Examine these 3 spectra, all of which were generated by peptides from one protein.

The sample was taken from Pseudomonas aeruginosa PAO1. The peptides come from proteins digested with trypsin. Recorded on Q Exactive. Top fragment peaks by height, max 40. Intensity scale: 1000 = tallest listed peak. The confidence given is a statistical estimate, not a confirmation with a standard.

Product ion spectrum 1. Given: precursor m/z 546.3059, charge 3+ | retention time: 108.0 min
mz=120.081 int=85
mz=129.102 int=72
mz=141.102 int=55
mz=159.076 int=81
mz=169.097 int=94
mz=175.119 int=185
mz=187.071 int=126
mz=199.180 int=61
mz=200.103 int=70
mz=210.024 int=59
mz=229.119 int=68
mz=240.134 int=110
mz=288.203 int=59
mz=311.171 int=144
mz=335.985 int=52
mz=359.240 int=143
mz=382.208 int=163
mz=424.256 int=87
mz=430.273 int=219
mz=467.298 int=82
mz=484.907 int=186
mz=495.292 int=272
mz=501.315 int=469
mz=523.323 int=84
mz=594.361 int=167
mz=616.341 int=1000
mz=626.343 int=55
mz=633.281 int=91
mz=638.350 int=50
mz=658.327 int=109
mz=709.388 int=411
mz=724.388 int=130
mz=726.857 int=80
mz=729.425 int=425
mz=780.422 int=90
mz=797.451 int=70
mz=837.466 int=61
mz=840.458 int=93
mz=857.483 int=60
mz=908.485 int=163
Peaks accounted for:
ion	m/z
y1 +R	175.119
y2 +L	288.203
y3 +A	359.240
y4 +A	430.273
y5 +A	501.315
y6 +D	616.341
y7 +I	729.425
y8 +Q	857.483
b2 +AP	169.097
b3 +A	240.134
b4 +A	311.171
b5 +A	382.208
b6 +L	495.292
b7 +V	594.361
b8 +D	709.388
b9 +A	780.422
b10 +Q	908.485
y8-NH3	840.458
a2	141.102
a6	467.298
int DA-CO	159.076
int DA	187.071
int AQ	200.103
int ID	229.119
int PAAAL	424.256
int PAAALV	523.323
Proposed peptide: APAAALVDAQIDAAALR
ID confidence: very strong
Next best: -

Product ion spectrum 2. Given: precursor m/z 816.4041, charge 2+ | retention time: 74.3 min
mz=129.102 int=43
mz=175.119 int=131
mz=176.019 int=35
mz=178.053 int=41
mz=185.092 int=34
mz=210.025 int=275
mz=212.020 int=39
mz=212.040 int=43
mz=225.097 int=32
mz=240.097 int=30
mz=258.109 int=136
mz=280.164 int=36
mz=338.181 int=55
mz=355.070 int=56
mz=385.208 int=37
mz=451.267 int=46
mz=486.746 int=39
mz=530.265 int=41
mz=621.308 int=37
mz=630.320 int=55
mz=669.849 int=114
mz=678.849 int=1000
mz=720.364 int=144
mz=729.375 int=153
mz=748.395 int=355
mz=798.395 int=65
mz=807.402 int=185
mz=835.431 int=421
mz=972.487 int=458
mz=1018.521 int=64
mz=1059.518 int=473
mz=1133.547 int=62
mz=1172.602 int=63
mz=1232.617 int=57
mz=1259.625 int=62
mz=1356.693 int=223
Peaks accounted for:
ion	m/z
y1 +R	175.119
y2 +Y	338.181
y3 +L	451.267
y6 +PAE	748.395
y7 +S	835.431
y8 +H	972.487
y8^2	486.746
y9 +S	1059.518
y9^2	530.265
y10 +L	1172.602
y11 +S	1259.625
y11^2	630.320
y12 +P	1356.693
y12^2	678.849
y13^2 +T	729.375
y11-H2O^2	621.308
y12-H2O^2	669.849
y13-H2O^2	720.364
b3-H2O	258.109
parent-H2O^2	807.402
int PS	185.092
int SH	225.097
int PSLS	385.208
Proposed peptide: SSTPSLSHSPAELYR
ID confidence: very strong
Next best: -

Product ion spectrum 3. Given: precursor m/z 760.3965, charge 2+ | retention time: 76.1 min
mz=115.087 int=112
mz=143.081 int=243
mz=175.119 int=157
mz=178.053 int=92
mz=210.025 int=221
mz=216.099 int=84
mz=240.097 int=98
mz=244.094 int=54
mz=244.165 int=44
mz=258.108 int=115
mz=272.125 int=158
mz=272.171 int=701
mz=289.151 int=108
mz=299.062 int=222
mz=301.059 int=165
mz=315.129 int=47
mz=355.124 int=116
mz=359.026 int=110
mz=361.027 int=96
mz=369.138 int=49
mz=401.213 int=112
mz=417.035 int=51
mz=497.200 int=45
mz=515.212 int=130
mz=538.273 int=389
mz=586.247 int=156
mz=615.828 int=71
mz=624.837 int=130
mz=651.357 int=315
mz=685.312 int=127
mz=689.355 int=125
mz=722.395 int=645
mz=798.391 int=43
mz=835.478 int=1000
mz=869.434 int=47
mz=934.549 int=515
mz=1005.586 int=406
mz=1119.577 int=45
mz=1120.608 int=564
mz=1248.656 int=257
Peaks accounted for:
ion	m/z
y1 +R	175.119
y2 +P	272.171
y3 +E	401.213
y4 +H	538.273
y5 +L	651.357
y6 +A	722.395
y7 +L	835.478
y8 +V	934.549
y9 +A	1005.586
y10 +D	1120.608
y11 +Q	1248.656
y11^2	624.837
y12^2 +E	689.355
b2 +AA	143.081
b3 +E	272.125
b5 +QD	515.212
b6 +A	586.247
b7 +V	685.312
b8 +L	798.391
b9 +A	869.434
b11 +LH	1119.577
y11-H2O^2	615.828
b5-H2O	497.200
a2	115.087
int QD-CO	216.099
int EQ-H2O	240.097
int QD	244.094
int EQ	258.108
int QDA	315.129
Proposed peptide: AAEQDAVLALHEPR
ID confidence: very strong
Next best: -

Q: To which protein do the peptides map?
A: Probable hemin degrading factor (PA4709, Q9HV89).

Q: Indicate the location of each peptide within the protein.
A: SSTPSLSHSPAELYR (2-16), AAEQDAVLALHEPR (169-182), APAAALVDAQIDAAALR (183-199).

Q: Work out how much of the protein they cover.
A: In residues: 46 of 354, or 13%.